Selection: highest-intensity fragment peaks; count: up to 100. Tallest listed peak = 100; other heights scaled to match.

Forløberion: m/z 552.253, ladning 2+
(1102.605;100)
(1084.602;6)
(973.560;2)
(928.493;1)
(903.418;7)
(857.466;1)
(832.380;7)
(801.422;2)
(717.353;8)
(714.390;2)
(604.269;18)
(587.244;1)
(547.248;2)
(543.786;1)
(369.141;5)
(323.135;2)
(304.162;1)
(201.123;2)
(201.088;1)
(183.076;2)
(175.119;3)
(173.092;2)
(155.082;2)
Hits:
- EAADLGNEER - very strong, 99%
Elemental formula: C43H70N14O20
Calculated monoisotopic mass: 1102.4891 Da
Cleavages seen: 7 of 9
Protein's organism: Homo sapiens
Precursor neutral mass: 1102.491 Da
Order not shown by the fragments: E1-A2, N7-E8
Peaks accounted for:
175.119,y1
304.162,y2
547.248,y4
604.269,y5
717.353,y6
832.380,y7
903.418,y8
201.088,b2
587.244,y5-NH3
183.076,b2-H2O
369.141,b4-H2O
173.092,a2

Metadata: Organism: Homo sapiens. Conditions of this sample: material: primary tumor tissue (colon); clinical group: colorectal adenocarcinoma; extract: HLA class I peptides (W6/32 immunoprecipitation). These are peptides measured without any protease digest. MS/MS acquired on Orbitrap Ascend.